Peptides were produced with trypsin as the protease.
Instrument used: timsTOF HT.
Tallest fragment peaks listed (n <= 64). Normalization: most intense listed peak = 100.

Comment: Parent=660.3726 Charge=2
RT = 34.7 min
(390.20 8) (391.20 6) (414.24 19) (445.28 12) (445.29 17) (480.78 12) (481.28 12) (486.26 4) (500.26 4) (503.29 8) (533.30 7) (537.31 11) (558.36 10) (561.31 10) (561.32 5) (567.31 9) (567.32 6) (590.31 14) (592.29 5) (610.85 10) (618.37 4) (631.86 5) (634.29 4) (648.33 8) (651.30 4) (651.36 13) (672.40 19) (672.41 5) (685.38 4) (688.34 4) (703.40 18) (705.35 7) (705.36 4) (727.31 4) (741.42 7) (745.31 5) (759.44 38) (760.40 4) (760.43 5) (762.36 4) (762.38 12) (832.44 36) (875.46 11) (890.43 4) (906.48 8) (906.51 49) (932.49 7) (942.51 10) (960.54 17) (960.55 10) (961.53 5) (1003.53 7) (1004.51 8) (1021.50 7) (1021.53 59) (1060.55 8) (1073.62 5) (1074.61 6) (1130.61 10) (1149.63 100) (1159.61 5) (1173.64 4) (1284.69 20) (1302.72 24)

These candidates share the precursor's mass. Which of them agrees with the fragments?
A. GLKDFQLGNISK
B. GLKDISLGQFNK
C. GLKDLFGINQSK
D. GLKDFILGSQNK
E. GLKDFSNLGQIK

Choose E, GLKDFSNLGQIK. Ion matches (b and y): 8 for A, 6 for B, 6 for C, 8 for D and 16 for E.

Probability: 99%
Explained peaks: 391.20 -> int(KDF), 414.24 -> b4, 445.28 -> y4, 558.36 -> y5, 561.31 -> b5, 631.86 -> y11++, 648.33 -> b6, 651.36 -> precursor-H2O++, 672.40 -> y6, 741.42 -> y7-H2O, 759.44 -> y7, 762.38 -> b7, 875.46 -> b8, 906.51 -> y8, 932.49 -> b9, 1003.53 -> y9-H2O, 1004.51 -> y9-NH3, 1021.53 -> y9, 1060.55 -> b10, 1149.63 -> y10, 1173.64 -> b11